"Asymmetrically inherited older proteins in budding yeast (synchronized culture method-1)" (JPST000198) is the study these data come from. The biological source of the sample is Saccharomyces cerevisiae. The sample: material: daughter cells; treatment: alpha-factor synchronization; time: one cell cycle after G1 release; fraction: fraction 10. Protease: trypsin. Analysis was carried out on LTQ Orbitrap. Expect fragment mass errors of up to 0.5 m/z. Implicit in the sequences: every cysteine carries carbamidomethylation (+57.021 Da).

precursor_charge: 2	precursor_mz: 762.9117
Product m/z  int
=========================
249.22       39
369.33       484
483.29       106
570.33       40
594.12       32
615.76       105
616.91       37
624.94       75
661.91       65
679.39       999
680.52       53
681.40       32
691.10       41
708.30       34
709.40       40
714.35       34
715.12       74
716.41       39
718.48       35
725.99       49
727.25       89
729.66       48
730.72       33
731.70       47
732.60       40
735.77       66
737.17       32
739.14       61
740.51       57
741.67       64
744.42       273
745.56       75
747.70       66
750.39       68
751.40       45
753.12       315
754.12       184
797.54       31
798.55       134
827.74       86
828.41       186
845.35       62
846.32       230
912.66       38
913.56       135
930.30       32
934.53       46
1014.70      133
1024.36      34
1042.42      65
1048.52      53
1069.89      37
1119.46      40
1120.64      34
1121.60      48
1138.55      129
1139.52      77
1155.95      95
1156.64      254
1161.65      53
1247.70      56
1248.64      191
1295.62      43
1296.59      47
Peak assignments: 798.55 is y7, 913.56 is y8, 1014.70 is y9, 1161.65 is y10, 1248.64 is y11, 624.94 is y11++, 727.25 is b6, 1247.70 is b11, 570.33 is y5-H2O, 709.40 is b6-H2O, 249.22 is a2, 483.29 is a4
Peptide call: YISFTDLPVNPPR[Label:13C(6)]
Reliability: 0.99
Modified residues: a heavy SILAC label on R13
Mass error: +0.6 ppm
Bonds covered: 6 of 12
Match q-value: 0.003
From protein: UPF0674 endoplasmic reticulum membrane protein YNR021W (YNR021W, P53723)
Order taken from the database: Y1-I2, L7-P11, P12-R13